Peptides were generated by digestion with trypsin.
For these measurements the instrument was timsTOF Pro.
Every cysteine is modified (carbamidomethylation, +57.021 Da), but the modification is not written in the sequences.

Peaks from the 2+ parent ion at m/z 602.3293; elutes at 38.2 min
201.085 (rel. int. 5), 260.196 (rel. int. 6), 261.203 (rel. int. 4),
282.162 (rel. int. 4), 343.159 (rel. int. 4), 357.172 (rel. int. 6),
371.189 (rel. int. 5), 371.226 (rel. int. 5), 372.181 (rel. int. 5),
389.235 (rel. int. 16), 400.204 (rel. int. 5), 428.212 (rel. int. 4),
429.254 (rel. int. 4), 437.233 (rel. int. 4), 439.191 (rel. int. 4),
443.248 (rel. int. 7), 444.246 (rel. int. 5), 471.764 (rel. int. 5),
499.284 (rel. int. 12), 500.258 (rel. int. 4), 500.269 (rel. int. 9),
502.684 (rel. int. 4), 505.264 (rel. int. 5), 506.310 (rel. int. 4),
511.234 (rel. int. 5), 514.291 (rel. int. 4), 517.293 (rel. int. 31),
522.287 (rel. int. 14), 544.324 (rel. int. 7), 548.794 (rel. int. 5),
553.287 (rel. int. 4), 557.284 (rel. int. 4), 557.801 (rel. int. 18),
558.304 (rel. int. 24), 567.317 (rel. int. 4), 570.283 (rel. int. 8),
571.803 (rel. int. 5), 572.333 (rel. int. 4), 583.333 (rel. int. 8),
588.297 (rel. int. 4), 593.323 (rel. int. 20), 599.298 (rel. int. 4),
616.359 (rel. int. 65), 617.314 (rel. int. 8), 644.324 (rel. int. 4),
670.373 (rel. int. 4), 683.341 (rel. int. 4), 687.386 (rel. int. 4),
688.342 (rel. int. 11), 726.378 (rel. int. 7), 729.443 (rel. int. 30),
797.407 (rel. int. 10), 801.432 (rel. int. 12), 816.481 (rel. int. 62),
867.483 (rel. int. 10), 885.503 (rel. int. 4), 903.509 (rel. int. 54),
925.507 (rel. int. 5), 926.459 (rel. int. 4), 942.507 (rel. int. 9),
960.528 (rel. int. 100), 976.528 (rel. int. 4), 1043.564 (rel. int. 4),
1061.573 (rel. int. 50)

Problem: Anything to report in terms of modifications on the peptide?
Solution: Negative.

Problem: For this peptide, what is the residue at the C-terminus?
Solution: That is lysine (K).

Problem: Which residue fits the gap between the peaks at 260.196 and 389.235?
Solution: They sit 129.039 apart, and that matches glutamate (E) (residue mass 129.043).

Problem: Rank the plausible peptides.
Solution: AATGSSIVQELK
Confidence: 99%

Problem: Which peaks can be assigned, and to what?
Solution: y2 at 260.196, VQE internal at 357.172, QEL internal at 371.189, y3-H2O at 371.226, y3 at 389.235, y8-H2O^2 at 443.248, y9-H2O^2 at 471.764, y4-H2O at 499.284, y4-NH3 at 500.269, y4 at 517.293, y10-H2O^2 at 522.287, y11-H2O^2 at 557.801, y11-NH3^2 at 558.304, b7-H2O at 570.283, b7 at 588.297, prec-H2O^2 at 593.323, y5 at 616.359, y6 at 729.443, b9-H2O at 797.407, y7 at 816.481, y8-H2O at 885.503, y8 at 903.509, b10-H2O at 926.459, y9-H2O at 942.507, y9 at 960.528, y10-H2O at 1043.564, y10 at 1061.573

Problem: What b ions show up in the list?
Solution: b7.

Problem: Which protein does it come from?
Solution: Synaptophysin like 1 (SYPL1, A0A3S5ZPC1), residues 220 to 231.